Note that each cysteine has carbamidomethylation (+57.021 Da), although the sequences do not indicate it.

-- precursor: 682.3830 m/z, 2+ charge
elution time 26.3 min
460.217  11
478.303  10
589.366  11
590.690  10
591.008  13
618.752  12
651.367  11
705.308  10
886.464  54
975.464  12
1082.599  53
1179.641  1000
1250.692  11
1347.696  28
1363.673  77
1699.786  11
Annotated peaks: y8 at 886.464; y10 at 1082.599; y11 at 1179.641; y12 at 1250.692; b5 at 478.303
Possible identities:
#1 LAPPVPSEVAVER (prob. 0.90)
Elemental formula: C61H102N16O19 | Theoretical neutral mass: 1362.7507 Da | Share of listed intensity explained: 85% | Order not fixed by the main ion series: P4-V5, P6-R13

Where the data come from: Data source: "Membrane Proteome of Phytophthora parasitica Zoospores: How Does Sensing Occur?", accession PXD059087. The biological source of the sample is Phytophthora nicotianae. Recorded for this sample: material: zoospore cell body membrane fraction; time: zoospore stage; medium: V8 liquid medium, then 2% water agar for 7 days, zoospores released in water; extract: membrane-enriched (Mem-PER), SDS-PAGE gel band in-gel tryptic digest. The proteins underwent trypsin digestion. Acquisition was done on timsTOF Pro.